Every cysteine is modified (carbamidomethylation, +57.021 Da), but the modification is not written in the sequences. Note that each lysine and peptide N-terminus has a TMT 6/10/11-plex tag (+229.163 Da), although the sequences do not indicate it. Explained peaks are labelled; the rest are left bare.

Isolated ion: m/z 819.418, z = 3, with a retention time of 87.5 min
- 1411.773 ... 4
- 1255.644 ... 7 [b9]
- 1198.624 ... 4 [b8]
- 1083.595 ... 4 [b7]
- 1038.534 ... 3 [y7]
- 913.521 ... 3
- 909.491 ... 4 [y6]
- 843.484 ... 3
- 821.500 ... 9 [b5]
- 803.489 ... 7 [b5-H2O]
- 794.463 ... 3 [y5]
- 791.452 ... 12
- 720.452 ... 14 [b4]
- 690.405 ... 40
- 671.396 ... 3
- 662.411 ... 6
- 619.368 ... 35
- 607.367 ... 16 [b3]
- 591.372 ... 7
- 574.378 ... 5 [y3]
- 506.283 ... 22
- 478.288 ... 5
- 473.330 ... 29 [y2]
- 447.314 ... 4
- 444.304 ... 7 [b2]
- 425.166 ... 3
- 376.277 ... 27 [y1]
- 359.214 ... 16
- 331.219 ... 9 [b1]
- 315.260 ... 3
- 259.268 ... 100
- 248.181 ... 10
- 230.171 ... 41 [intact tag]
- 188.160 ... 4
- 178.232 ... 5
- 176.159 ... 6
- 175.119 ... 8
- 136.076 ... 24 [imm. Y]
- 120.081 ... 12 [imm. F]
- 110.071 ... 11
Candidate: TIYLTFDN[+0.9840]GYEN[+0.9840]GYTPK
Probability correct: 98%
Modifications: deamidation on N8 and deamidation on N12
Calculated mass: 2455.2201 Da
Cleavages seen: 14 of 16
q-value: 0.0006
Protein match: Peptidoglycan-N-acetylmuramic acid deacetylase PdaA (pdaA, O34928)
Residues: 67-83
Taxon: Bacillus subtilis

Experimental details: The sample was taken from Bacillus subtilis PY79. Recorded for this sample: strain: PY79; material: mature spores; extract: high pH reversed-phase peptide fraction; fraction: 3. The digestion used trypsin. The mass spectrometer used for acquisition was Orbitrap Fusion.